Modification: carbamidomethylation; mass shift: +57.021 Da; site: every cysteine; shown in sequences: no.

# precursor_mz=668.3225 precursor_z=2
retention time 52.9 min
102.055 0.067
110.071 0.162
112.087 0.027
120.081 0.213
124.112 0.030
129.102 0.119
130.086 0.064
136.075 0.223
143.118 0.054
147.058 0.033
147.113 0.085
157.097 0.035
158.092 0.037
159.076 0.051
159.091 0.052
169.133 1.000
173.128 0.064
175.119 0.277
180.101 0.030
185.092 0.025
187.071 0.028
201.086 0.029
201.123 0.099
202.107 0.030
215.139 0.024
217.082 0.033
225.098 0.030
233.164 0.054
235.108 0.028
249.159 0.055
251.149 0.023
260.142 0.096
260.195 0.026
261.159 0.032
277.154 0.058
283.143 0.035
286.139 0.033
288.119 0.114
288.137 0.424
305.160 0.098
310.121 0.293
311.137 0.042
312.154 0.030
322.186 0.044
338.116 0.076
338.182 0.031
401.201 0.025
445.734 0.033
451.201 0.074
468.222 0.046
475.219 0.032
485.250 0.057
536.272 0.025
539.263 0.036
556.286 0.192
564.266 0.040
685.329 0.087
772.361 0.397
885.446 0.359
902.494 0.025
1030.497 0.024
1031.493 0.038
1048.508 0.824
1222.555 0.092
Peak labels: 102.06 -> imm(E) | 112.09 -> imm(R-NH3) | 120.08 -> imm(F) | 129.10 -> a1 | 136.08 -> imm(Y) | 157.10 -> b1 | 158.09 -> y1-NH3 | 173.13 -> int LS-CO | 175.12 -> y1 | 201.09 -> int EA | 201.12 -> int LS | 217.08 -> int SE | 235.11 -> int AY | 249.16 -> int YL-CO | 260.14 -> a2 | 277.15 -> int YL | 283.14 -> int YF-CO | 288.12 -> int SEA | 288.14 -> b2 | 305.16 -> y2-NH3 | 311.14 -> int YF | 322.19 -> y2 | 401.20 -> int LSEA | 451.20 -> b3 | 468.22 -> y3-NH3 | 485.25 -> y3 | 539.26 -> y4-NH3 | 556.29 -> y4 | 685.33 -> y5 | 772.36 -> y6 | 885.45 -> y7 | 1030.50 -> y8-H2O | 1048.51 -> y8
Best match: [+43.0058]-IMYLSEAYFR 99%
Mods: carbamylation on the N-terminus
Monoisotopic mass: 1334.6329 Da
Explained intensity: 63%
Cleavages seen: 9 of 9
Residues whose order the peaks leave open: none

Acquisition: The sample comes from Homo sapiens. Experimental condition: clinical group: histologically normal; time: adult; material: kidney; extract: SDS-PAGE gel protein fractionation; method: gel fractionation, LTQ Orbitrap Velos; fraction: 22. Enzyme used for proteolysis: trypsin. Fragmentation was carried out by HCD.